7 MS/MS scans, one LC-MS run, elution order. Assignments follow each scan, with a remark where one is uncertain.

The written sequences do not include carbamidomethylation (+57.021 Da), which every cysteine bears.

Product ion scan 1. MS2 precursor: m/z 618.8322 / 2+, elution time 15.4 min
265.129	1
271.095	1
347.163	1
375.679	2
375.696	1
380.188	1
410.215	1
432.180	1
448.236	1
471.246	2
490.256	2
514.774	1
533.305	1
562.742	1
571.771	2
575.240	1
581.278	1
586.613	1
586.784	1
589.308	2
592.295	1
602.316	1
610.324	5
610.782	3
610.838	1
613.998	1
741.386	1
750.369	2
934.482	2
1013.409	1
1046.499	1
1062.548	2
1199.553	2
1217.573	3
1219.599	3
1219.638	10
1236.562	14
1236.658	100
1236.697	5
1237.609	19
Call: REVGHGNLAQR
Conf.: high
Backbone bonds with an ion: 3 of 10 | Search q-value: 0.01
Peak assignments: 1236.658 (prec); 610.324 (prec-NH3++); 1062.548 (b10); 375.679 (b7++); 934.482 (b9); 750.369 (b7)

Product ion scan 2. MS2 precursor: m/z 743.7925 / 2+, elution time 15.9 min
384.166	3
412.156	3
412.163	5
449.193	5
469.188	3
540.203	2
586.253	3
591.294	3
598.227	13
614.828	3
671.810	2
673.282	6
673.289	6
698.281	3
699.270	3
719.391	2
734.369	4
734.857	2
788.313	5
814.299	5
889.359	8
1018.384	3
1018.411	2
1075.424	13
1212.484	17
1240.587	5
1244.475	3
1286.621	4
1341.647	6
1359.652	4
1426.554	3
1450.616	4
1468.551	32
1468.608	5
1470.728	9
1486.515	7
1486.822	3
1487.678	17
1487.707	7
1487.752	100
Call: (pyro)-QYHGETDSHCNR
Conf.: very high
Backbone bonds with an ion: 8 of 11 | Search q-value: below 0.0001
Peak assignments: 1212.484 (y10); 598.227 (b5); 1075.424 (y9); 889.359 (y7); 673.282 (y5); 814.299 (b7); 412.163 (b3); 788.313 (y6); 449.193 (y3); 384.166 (a3); 586.253 (y4); 469.188 (b4); 699.270 (b6); 1018.411 (y8)

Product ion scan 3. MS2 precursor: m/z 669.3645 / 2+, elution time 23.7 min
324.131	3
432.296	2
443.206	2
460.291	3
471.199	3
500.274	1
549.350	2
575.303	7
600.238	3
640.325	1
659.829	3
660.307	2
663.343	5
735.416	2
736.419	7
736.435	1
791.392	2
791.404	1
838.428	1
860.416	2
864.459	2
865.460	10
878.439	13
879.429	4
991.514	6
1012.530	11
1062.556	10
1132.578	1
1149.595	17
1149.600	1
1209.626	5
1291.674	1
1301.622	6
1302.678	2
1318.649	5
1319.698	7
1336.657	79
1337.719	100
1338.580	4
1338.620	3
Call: KFAISQSSVSQR
Conf.: high
Backbone bonds with an ion: 6 of 11 | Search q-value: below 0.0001
Peak assignments: 1337.719 (prec); 878.439 (y8); 1062.556 (y10); 991.514 (y9); 1209.626 (y11); 663.343 (y6); 460.291 (b4); 860.416 (y8-H2O); 432.296 (a4); 791.404 (y7)

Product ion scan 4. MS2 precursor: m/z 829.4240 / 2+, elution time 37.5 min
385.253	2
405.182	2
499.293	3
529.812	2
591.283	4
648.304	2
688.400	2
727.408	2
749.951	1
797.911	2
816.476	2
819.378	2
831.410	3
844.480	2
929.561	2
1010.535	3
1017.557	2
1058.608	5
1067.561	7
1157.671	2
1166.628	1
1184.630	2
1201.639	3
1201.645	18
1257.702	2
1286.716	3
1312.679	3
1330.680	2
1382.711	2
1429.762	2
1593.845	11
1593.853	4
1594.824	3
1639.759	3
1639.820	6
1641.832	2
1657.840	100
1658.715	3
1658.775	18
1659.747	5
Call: M(ox)KESVGPWLDNPIR
Conf.: high
Backbone bonds with an ion: 8 of 13 | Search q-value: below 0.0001
Peak assignments: 1657.840 (prec); 1067.561 (y9); 591.283 (b5); 1010.535 (y8); 499.293 (y4); 405.182 (b3); 648.304 (b6); 1382.711 (y12); 727.408 (y6); 385.253 (y3); 1166.628 (y10)

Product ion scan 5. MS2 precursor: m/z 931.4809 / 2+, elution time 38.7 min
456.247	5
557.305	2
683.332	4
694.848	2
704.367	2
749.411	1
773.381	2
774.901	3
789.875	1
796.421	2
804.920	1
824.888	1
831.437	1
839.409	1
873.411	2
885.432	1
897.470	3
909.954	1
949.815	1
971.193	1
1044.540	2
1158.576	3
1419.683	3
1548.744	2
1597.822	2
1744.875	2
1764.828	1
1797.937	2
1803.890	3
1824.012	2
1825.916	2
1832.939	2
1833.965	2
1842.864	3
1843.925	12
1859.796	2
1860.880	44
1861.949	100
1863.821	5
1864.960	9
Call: NSIKNFNFTLGTSYQK
Conf.: high
Backbone bonds with an ion: 7 of 15 | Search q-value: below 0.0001
Peak assignments: 1861.949 (prec); 683.332 (y6); 1419.683 (y12); 897.470 (y8); 1158.576 (y10); 1044.540 (y9); 796.421 (y7); 704.367 (b6); 557.305 (b5)

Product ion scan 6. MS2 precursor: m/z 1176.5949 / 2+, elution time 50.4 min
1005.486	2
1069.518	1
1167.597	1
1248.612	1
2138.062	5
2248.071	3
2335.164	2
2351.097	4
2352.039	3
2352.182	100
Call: LTPLKDCYIIEPTIFEDER
Conf.: low
Peak assignments: 2352.182 (prec); 2138.062 (y17); 1248.612 (y10); 1167.597 (prec-H2O++); 1069.518 (y17++)

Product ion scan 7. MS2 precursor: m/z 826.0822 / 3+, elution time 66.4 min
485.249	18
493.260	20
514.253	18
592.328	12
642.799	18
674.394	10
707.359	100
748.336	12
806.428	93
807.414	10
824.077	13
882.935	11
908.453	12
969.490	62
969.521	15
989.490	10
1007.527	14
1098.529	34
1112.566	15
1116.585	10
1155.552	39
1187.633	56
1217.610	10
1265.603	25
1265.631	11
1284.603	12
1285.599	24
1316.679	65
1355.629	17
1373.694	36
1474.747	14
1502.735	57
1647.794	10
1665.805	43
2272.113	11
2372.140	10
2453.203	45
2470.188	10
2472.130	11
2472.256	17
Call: YYGKPALDVEEVYNEFLEIGK
Conf.: low
Peak assignments: 1665.805 (y14-H2O); 1265.603 (b11); 1112.566 (y9); 1007.527 (b9); 908.453 (b8); 989.490 (b9-H2O)

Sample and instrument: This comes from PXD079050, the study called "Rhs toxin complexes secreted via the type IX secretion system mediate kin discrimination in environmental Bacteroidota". Sampled organism(s): Chryseobacterium nematophagum. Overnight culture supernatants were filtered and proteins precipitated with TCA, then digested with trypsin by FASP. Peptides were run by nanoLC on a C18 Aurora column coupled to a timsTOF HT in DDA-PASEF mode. Sample conditions: material: culture supernatant (secreted proteins); time: overnight culture; extract: TCA precipitation. Proteins were digested with trypsin. The instrument used was timsTOF HT.